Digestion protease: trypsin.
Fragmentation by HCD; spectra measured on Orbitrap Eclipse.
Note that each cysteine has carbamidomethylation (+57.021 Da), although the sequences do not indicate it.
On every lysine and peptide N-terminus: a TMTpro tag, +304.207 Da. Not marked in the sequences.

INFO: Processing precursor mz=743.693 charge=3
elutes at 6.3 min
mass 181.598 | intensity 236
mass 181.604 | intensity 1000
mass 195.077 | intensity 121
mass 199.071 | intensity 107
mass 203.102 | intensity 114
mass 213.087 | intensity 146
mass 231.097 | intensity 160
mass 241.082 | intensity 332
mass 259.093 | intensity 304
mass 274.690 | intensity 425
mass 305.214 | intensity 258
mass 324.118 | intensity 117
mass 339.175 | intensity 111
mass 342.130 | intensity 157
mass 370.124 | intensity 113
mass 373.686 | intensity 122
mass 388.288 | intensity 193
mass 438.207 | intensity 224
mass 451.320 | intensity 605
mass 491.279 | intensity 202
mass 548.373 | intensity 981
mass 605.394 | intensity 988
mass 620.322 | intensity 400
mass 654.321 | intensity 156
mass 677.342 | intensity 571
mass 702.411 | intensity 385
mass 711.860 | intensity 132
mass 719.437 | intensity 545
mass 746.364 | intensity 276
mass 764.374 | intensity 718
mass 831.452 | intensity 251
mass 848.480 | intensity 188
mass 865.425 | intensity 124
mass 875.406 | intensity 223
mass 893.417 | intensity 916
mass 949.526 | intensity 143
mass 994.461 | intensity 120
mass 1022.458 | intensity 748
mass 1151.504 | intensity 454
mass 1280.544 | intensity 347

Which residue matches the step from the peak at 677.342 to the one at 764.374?
Between the peaks lies a gap of 87.032, matching serine (S), for which the residue mass is 87.032.

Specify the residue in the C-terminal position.
K (lysine).

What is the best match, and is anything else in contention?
{"GEEGSEEEETENGPK": 0.99}

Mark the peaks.
451.320	y_1
548.373	y_2
274.690	y_2++
605.394	y_3
719.437	y_4
848.480	y_5
949.526	y_6
491.279	b_2
620.322	b_3
677.342	b_4
764.374	b_5
893.417	b_6
1022.458	b_7
1151.504	b_8
1280.544	b_9
702.411	y_4-NH3
831.452	y_5-NH3
746.364	b_5-H2O
875.406	b_6-H2O
865.425	a_6
994.461	a_7
203.102	internal ET-CO
213.087	internal ET-H2O
231.097	internal ET
241.082	internal EE-H2O
259.093	internal EE
305.214	tag ion

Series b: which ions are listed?
b2, b3, b4, b5, b6, b7, b8 and b9.

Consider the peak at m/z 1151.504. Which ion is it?
m/z 1151.504 is labelled b_8, which refers to the first 8 residues (GEEGSEEE), charge 1+.